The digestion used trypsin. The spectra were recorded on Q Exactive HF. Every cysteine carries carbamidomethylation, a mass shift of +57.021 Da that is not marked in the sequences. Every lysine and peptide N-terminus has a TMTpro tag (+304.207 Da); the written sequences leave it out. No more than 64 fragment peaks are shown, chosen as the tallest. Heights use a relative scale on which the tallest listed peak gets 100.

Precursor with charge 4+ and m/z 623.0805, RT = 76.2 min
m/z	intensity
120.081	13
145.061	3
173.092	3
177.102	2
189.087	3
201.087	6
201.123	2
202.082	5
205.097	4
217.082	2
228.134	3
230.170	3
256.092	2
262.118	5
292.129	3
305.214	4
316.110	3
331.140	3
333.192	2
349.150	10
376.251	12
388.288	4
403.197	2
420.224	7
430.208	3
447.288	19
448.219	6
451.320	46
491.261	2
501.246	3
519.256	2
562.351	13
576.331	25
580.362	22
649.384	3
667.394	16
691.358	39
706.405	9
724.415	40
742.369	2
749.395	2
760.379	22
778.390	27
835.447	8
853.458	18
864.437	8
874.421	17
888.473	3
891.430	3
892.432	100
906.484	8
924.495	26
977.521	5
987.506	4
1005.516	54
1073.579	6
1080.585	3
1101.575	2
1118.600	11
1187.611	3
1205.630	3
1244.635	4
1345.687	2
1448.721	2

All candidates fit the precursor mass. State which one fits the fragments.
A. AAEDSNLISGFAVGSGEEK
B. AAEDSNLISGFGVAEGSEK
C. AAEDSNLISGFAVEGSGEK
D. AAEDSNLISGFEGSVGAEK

B, namely AAEDSNLISGFGVAEGSEK. Matched b and y ions stand at 13 for A, 16 for B, 13 for C and 12 for D.

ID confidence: 99%
Annotation: y1 451.320, y2 580.362, y3 667.394, y4 724.415, y5 853.458, y6 924.495, y8 1080.585, b1 376.251, b2 447.288, b3 576.331, b4 691.358, b5 778.390, b6 892.432, b7 1005.516, b8 1118.600, b9 1205.630, y2-H2O 562.351, y3-H2O 649.384, y4-H2O 706.405, y5-H2O 835.447, y6-H2O 906.484, b5-H2O 760.379, b6-H2O 874.421, b7-H2O 987.506, b8-NH3 1101.575, b9-H2O 1187.611, b10-H2O 1244.635, b12-H2O 1448.721, a6 864.437, a7 977.521, internal SG 145.061, internal AE-CO 173.092, internal GF-CO 177.102, internal SE-CO 189.087, internal AE 201.087, internal IS 201.123, internal SN 202.082, internal GF 205.097, internal SE 217.082, internal NL 228.134, internal GFG 262.118, internal SGF 292.129, internal SGFG 349.150, immonium F 120.081, cleaved tag 305.214